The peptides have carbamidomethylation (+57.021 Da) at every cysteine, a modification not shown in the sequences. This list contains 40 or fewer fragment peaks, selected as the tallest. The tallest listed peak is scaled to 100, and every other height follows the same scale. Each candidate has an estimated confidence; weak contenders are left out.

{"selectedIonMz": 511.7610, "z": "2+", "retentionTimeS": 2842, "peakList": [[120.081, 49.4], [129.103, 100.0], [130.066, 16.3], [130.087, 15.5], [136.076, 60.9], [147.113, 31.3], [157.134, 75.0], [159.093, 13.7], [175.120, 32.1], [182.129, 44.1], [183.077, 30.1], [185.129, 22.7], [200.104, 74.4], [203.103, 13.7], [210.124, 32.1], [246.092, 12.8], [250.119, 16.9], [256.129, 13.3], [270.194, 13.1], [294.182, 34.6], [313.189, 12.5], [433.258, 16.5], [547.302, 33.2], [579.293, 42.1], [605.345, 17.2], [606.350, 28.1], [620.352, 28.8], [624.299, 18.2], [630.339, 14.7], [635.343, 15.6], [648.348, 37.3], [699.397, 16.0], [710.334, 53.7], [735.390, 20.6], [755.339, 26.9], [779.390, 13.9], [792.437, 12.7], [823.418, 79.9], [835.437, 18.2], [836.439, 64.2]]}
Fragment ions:
mz,ion
175.120,y1
579.293,y5
710.334,y6
823.418,y7
200.104,b2
313.189,b3
183.077,b2-17
Putative peptide: AQLMSVMSR, almost certain, 99%
Modified residues: none; Elemental formula: C41H75N13O13S2; Precursor error: +2.5 ppm; Share of listed intensity explained: 26%; Protein match: ABC-type dipeptide/oligopeptide/nickel transport system, permease component (Ferpe_0407, H9UAK4); Protein's organism: Fervidobacterium pennivorans; Neutral mass: 1021.507 Da; Residues whose order the peaks leave open: A1-Q2, S5-S8
Apparently also in the isolation window: RLYNTMMNTDFK/3 at m/z 511.91, with y1 147.113, b2 270.194, y2 294.182, b3 433.258, b4 547.302, y5 624.299, b5 648.348, y6 755.339, b6 779.390

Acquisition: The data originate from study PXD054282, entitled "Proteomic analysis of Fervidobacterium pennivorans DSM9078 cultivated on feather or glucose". This one is from Fervidobacterium pennivorans DSM 9078. Sample details: strain: DSM 9078; genome: CP003260. Digestion: trypsin. Instrument for these spectra: Orbitrap Exploris 480.